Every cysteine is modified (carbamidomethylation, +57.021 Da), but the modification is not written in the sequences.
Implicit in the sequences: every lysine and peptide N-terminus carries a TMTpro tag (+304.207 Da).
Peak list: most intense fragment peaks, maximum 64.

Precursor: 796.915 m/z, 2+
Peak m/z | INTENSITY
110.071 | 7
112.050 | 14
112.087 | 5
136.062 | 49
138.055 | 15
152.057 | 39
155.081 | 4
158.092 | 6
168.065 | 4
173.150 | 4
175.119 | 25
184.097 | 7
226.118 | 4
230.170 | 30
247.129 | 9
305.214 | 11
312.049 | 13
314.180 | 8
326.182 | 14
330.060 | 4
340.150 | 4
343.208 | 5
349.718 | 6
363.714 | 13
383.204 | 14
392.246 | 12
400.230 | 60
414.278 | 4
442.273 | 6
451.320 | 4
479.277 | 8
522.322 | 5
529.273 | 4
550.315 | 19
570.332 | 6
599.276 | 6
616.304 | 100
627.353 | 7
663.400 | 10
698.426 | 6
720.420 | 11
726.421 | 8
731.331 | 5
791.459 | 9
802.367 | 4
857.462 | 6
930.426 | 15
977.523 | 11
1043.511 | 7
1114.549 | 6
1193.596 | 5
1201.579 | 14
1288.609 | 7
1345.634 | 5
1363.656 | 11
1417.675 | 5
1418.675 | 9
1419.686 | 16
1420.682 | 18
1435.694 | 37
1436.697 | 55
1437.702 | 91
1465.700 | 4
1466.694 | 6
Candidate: SSALGAADSEGPAR
Assignment confidence: 99%
Alternatives: nothing close
Molecular formula: C59[13C]7H110N18[15N]2O25
Intensity explained: 43%
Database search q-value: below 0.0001
Protein: Potassium/sodium hyperpolarization-activated cyclic nucleotide-gated channel 4 (HCN4, Q9Y3Q4)
Taxon: Homo sapiens
Observed mass: 1591.815 Da
Residues whose order the peaks leave open: P12-A13
Matched peaks: 175.119 = y1 | 343.208 = y3 | 400.230 = y4 | 529.273 = y5 | 616.304 = y6 | 731.331 = y7 | 802.367 = y8 | 930.426 = y10 | 1043.511 = y11 | 1114.549 = y12 | 1201.579 = y13 | 392.246 = b1 | 479.277 = b2 | 550.315 = b3 | 663.400 = b4 | 720.420 = b5 | 791.459 = b6 | 977.523 = b8 | 1193.596 = b10 | 158.092 = y1-NH3 | 326.182 = y3-NH3 | 383.204 = y4-NH3 | 599.276 = y6-NH3 | 522.322 = a3 | 155.081 = internal GP | 226.118 = internal GPA | 112.087 = R-NH3 immonium | 305.214 = cleaved tag

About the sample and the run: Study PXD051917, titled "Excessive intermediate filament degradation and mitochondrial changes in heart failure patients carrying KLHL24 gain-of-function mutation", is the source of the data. Organism: Homo sapiens. Proteins were digested with trypsin. Data were collected with HCD fragmentation on Orbitrap Exploris 480.